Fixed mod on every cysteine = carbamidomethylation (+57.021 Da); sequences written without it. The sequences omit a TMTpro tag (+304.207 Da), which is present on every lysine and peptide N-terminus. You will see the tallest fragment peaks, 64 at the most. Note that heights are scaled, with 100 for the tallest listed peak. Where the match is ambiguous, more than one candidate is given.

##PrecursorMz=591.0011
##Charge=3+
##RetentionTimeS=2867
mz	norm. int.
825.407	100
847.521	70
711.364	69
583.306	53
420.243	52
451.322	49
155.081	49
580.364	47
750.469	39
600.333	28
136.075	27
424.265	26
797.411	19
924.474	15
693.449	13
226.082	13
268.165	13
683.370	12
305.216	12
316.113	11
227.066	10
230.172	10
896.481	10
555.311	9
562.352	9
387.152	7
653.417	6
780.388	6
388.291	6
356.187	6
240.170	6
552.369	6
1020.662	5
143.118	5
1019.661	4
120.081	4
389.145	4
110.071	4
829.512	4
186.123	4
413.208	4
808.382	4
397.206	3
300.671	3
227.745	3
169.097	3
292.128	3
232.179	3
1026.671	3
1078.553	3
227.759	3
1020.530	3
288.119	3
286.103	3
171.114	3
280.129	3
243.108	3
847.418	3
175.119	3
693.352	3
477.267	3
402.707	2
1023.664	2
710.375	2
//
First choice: DYQNVPGIEK
Conf.: 99%
Monoisotopic mass: 1769.9809 Da; Precursor mass error: +0.3 ppm; Cleavages seen: 9 of 9; Protein's organism: Homo sapiens; Neutral mass: 1769.981 Da
Matched peaks:
* 136.075 = Imm-Y
* 143.118 = int. GI-CO
* 155.081 = int. PG
* 171.114 = int. GI
* 243.108 = int. QN
* 268.165 = int. PGI
* 292.128 = int. YQ
* 305.216 = cleaved tag
* 397.206 = int. PGIE
* 420.243 = b1
* 424.265 = y5²⁺
* 451.322 = y1
* 555.311 = a2
* 562.352 = y2-H2O
* 580.364 = y2
* 583.306 = b2
* 683.370 = a3
* 693.352 = b3-H2O
* 693.449 = y3
* 711.364 = b3
* 750.469 = y4
* 797.411 = a4
* 808.382 = b4-NH3
* 825.407 = b4
* 829.512 = y5-H2O
* 847.521 = y5
* 896.481 = a5
* 924.474 = b5
* 1078.553 = b7

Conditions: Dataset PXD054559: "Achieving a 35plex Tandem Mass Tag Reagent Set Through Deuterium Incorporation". In terms of species, the sample is from Homo sapiens. Experimental condition: material: cells. Protease for the digest: trypsin. The method of fragmentation was HCD.